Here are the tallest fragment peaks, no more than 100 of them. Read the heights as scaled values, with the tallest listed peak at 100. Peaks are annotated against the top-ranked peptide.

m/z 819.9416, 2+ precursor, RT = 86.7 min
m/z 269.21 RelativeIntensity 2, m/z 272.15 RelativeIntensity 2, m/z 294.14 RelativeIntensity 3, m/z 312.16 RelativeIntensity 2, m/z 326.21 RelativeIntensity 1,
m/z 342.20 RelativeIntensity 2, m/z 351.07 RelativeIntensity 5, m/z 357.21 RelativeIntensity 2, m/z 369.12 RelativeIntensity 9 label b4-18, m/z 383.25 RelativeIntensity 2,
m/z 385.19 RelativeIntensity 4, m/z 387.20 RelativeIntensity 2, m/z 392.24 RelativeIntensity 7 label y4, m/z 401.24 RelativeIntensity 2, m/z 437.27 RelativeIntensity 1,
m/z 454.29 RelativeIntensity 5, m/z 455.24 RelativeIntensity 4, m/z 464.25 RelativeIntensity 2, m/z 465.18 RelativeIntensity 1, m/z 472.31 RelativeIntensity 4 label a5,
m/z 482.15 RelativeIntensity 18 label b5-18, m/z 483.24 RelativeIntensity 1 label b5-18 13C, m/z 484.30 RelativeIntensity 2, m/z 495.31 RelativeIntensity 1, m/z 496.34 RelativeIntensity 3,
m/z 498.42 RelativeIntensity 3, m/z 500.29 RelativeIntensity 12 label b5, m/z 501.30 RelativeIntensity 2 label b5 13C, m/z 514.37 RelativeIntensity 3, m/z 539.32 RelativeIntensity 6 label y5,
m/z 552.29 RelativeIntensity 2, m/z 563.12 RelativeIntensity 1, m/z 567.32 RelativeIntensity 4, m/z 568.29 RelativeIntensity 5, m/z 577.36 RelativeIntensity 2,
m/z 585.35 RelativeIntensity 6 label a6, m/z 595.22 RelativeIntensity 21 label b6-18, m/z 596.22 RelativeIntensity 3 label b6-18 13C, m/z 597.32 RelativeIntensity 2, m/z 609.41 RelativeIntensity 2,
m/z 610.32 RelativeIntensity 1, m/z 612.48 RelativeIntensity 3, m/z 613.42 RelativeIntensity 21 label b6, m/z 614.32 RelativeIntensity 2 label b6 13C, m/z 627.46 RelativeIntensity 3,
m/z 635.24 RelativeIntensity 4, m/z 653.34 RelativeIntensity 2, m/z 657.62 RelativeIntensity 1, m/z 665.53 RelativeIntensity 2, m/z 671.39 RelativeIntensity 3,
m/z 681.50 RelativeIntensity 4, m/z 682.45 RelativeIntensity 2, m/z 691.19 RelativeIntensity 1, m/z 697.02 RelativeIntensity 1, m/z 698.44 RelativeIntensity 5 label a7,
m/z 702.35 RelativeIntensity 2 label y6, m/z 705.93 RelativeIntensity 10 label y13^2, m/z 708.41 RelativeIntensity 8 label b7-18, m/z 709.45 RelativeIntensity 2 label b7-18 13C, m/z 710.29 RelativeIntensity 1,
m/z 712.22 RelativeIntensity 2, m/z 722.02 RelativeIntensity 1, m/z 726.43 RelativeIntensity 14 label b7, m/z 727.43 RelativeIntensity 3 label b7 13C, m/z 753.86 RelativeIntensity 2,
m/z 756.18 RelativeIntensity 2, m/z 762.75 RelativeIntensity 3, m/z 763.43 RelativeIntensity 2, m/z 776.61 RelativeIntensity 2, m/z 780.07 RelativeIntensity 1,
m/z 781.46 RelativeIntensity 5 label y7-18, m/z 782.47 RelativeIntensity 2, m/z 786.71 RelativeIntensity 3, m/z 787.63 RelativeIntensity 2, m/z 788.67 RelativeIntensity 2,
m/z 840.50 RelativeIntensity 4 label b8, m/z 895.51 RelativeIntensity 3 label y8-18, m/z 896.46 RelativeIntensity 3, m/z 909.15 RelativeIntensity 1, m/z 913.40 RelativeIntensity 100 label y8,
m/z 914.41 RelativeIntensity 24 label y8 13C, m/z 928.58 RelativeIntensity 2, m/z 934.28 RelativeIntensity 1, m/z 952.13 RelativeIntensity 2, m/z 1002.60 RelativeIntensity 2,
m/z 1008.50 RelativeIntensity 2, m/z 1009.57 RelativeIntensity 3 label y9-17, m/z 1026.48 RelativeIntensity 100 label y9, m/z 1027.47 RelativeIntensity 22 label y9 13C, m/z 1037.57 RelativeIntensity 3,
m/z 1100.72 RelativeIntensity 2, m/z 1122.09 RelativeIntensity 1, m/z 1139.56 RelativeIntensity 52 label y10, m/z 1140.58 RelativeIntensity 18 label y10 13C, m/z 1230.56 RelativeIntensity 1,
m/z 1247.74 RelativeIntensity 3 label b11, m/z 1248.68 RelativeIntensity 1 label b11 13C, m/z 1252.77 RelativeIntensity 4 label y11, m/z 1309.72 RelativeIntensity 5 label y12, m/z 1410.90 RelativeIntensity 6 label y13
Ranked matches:
- EVTGLIINPYFSGTK (secure)
Chemical formula: C76H119N17O23 | Theoretical neutral mass: 1637.8665 Da | Cleavages seen: 10 of 14 | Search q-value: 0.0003 | Protein match: Glycerol kinase (glpK, Q600T4) | Residues: 130-144 | Organism: Mesomycoplasma hyopneumoniae | Observed mass: 1637.869 Da

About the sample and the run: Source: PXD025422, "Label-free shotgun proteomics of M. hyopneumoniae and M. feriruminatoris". The study covers Mesomycoplasma hyopneumoniae 232 and Mycoplasma feriruminatoris. Sample details: strain: 232; material: cells; medium: Hayflick medium without glucose with 0.5% sodium pyruvate; time: 48 h growth. Peptides were produced with trypsin as the protease. Mass spectrometer: LTQ Orbitrap Velos. Fragmentation method: CID. Low-resolution MS/MS; allow 0.5 m/z on fragment masses.